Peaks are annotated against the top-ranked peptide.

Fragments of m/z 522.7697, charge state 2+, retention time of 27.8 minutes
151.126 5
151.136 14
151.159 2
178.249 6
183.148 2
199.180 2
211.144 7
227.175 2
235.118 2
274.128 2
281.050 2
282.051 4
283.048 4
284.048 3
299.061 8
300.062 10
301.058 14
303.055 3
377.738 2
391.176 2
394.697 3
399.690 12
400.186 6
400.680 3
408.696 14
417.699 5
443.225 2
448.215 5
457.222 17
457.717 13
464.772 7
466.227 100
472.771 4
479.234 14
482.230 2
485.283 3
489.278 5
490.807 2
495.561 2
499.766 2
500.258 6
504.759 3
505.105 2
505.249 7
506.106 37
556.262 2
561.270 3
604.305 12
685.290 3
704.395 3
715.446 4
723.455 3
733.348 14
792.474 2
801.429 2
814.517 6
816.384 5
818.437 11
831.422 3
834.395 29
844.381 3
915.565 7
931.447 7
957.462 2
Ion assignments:
183.148 a2
211.144 b2
408.696 y7-H2O++
417.699 y7++
448.215 b8-H2O++
457.222 b8++
457.717 y8-NH3++
466.227 y8++
489.278 y4
556.262 b5
604.305 y5
733.348 y6
816.384 y7-H2O
834.395 y7
931.447 y8
Candidate: LPTEDRSNL, probability 99%
Modified residues: none
Elemental formula: C43H73N13O17
Theoretical neutral mass: 1043.5247 Da
Matched intensity: 48%
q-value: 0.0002
From protein: Geranylgeranyl transferase type-1 subunit beta (PGGT1B, P53609)
Residues: 82-90
Taxon: Homo sapiens

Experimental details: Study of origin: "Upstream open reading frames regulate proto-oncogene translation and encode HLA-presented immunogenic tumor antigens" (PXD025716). Sampled organism(s): Homo sapiens. Immunopeptidome study searching for HLA class I ligands derived from upstream open reading frames (uORFs) in malignant and benign tissues to find tumor-associated antigens. This deposit holds only benign CD34-enriched hematopoietic progenitor cells from five donors, each measured in 3 to 5 technical replicate injections. Experimental condition: material: CD34-enriched hematopoietic progenitor cells from mobilized blood; clinical group: benign (no hematological malignancy); extract: HLA class I peptides (W6/32 immunoaffinity); method: nano-LC-MS/MS, Orbitrap Fusion Lumos, CID, positive. Was there a digestion step? No, the peptides were measured without protease treatment. Fragment ions were generated by CID.